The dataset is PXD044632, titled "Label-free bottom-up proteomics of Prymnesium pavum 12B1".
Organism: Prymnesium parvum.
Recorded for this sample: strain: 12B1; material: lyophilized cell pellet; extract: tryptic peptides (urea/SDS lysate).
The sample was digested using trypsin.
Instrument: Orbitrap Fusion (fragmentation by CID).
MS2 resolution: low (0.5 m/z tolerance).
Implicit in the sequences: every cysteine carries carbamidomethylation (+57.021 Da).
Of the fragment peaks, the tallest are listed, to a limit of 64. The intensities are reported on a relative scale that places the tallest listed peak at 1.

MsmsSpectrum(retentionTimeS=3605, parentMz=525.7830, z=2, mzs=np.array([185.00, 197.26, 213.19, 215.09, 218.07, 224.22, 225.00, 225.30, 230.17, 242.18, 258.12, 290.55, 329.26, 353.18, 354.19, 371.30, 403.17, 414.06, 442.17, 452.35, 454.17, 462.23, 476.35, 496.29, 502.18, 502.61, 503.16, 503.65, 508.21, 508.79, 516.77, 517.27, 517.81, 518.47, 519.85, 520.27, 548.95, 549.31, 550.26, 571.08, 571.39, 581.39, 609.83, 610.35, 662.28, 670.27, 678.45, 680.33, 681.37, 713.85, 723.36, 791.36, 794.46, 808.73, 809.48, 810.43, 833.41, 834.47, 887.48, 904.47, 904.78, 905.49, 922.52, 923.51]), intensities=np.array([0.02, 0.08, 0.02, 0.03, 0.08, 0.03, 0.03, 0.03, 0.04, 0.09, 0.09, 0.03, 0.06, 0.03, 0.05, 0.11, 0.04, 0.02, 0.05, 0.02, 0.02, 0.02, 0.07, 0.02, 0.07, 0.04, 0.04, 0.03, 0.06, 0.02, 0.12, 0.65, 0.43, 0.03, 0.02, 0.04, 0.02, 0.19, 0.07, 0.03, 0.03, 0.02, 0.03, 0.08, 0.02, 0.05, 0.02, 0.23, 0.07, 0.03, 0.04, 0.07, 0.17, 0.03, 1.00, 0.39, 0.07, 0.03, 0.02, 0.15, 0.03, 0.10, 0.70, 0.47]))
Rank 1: KIEMPSFAK
Chance of being right: 99%
Molecular formula: C48H79N11O13S | Share of listed intensity explained: 68% | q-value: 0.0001 | From protein: Uncharacterized protein (AB1Y20_002362, A0AB34JAW7) | Order not shown by the fragments: S6-F7
Peak identities: 218.07 -> y2, 224.22 -> b2-H2O, 242.18 -> b2, 353.18 -> b3-H2O, 354.19 -> b3-NH3, 371.30 -> b3, 452.35 -> y4, 502.18 -> b4, 517.27 -> precursor-H2O²⁺, 549.31 -> y5, 550.26 -> y5 13C, 581.39 -> b5-H2O, 662.28 -> y6-H2O, 680.33 -> y6, 681.37 -> y6 13C, 791.36 -> y7-H2O, 809.48 -> y7, 810.43 -> y7 13C, 833.41 -> b7, 834.47 -> b7 13C, 887.48 -> b8-NH3, 904.47 -> b8, 922.52 -> y8, 923.51 -> y8 13C